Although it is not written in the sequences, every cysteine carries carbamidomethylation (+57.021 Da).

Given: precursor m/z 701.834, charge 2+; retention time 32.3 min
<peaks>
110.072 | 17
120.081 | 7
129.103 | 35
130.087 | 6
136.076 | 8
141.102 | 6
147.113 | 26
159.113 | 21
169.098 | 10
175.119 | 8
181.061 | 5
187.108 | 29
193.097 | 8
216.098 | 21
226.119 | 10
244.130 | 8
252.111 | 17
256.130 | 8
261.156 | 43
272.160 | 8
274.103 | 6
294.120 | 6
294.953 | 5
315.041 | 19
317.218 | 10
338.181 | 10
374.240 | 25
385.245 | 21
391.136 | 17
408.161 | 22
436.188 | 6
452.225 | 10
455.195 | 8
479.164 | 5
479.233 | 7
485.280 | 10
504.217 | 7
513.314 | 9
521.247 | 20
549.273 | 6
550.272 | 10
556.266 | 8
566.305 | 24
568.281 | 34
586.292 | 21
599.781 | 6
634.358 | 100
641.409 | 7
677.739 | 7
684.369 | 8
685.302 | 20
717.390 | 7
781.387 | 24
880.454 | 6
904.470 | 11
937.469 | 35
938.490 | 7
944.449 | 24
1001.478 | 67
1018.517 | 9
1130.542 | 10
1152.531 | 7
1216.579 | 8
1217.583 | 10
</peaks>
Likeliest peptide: VSSQGYM[Oxidation]PYLNK
Estimated confidence: almost certain, 99%
Modifications: oxidation on M7
Formula: C62H95N15O20S
Calculated monoisotopic mass: 1401.6599 Da
Explained intensity: 53%
Bond coverage: 8 of 11
Protein's organism: Homo sapiens
Measured neutral mass: 1401.653 Da
Stretches of unproven order: V1-S2, S3-Q4, P8-Y9
Peak assignments:
- y5, 634.358
- y8, 1001.478
- y2, 261.156
- y1-H2O, 129.103
- b2, 187.108
- y1, 147.113
- y3, 374.240
- y7, 944.449
- y6, 781.387
- int. YM[Oxidation]P, 408.161
- a2, 159.113
- int. SQ, 216.098
- int. M[Oxidation]PYL, 521.247
- y10 isotope, 1217.583
- b2-H2O, 169.098
- y10, 1216.579
- b3-H2O, 256.130
- immonium Y, 136.076
- y2-NH3, 244.130
- y6-CH4SO, 717.390
- y10-H2O(2+), 599.781
- y1-NH3, 130.087
- y7-CH4SO, 880.454

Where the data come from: The sample under study is from Homo sapiens. The fragmentation method was HCD.